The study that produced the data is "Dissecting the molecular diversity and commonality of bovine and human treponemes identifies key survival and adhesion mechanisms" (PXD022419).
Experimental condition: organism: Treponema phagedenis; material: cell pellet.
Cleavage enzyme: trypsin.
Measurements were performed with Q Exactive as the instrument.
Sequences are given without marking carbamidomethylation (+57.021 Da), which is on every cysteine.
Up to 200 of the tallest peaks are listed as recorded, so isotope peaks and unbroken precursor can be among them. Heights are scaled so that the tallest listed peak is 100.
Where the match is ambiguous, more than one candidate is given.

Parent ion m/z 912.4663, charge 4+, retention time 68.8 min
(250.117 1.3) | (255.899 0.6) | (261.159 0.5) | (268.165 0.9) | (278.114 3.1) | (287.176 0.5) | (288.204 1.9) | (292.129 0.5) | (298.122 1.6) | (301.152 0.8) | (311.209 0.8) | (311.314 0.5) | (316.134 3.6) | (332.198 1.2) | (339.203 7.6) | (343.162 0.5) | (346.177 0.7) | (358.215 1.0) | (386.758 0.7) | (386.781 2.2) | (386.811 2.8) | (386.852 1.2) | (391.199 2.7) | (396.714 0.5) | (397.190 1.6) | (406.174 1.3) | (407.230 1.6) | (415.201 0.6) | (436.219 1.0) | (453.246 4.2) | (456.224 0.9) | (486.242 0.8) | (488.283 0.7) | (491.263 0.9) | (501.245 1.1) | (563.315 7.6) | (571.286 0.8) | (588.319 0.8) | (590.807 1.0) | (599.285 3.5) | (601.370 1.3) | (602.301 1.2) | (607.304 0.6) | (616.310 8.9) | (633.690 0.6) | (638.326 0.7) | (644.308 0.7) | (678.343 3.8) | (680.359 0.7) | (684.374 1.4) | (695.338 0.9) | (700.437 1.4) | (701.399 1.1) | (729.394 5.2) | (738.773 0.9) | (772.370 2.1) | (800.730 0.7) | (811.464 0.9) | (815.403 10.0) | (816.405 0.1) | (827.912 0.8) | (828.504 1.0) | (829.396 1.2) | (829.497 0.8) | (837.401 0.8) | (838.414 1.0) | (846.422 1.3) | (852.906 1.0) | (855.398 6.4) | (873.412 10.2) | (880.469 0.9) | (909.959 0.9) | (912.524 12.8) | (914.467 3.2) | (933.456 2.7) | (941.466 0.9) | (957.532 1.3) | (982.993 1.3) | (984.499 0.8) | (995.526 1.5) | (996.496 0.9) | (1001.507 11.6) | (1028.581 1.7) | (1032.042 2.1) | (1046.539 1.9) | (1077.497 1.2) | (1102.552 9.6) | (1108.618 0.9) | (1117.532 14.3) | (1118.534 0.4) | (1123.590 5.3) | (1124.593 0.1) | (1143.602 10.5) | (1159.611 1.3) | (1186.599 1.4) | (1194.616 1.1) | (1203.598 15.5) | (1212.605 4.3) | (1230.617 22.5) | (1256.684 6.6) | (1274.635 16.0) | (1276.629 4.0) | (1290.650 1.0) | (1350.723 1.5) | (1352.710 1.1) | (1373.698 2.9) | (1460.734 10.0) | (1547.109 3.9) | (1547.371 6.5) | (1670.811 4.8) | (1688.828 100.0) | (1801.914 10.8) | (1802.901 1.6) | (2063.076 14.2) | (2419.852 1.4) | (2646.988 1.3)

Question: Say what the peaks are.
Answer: int(NY-28) at 250.12; int(FI) at 261.16; int(NY) at 278.11; y2 at 288.20; int(PMS-18) at 298.12; int(AQT) at 301.15; int(PMS) at 316.13; int(PLQ) at 339.20; int(TPF) at 346.18; int(PFI) at 358.22; int(NYI) at 391.20; int(QNY) at 406.17; int(PMSV) at 415.20; int(PLQN) at 453.25; int(PMSVA) at 486.24; y5 at 563.32; y11(2+) at 602.30; b10-17(2+) at 607.30; a5 at 616.31; b5 at 644.31; y6 at 678.34; int(PLQNYI) at 729.39; b6 at 772.37; y7 at 815.40; y7+i at 816.41; b7-18 at 855.40; b7 at 873.41; y8 at 914.47; y18(2+) at 982.99; y9 at 1001.51; y10 at 1102.55; b9 at 1117.53; b9+i at 1118.53; y11 at 1203.60; b10-18 at 1212.61; b10 at 1230.62; y12 at 1274.64; y13 at 1373.70; y14 at 1460.73; y16-18 at 1670.81; y16 at 1688.83; y17 at 1801.91

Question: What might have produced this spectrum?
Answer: KWEEAQTPFIPLQNYIPMSVATTSVHDSSTLR (prob. 0.99)
Likely interfering peptide: IAFLTEPESGTQIELLHNEAANLVK, 3+, precursor 913.15. Ions: b3 at 332.20; y9 at 995.53; y10 at 1108.62; y19 at 2063.08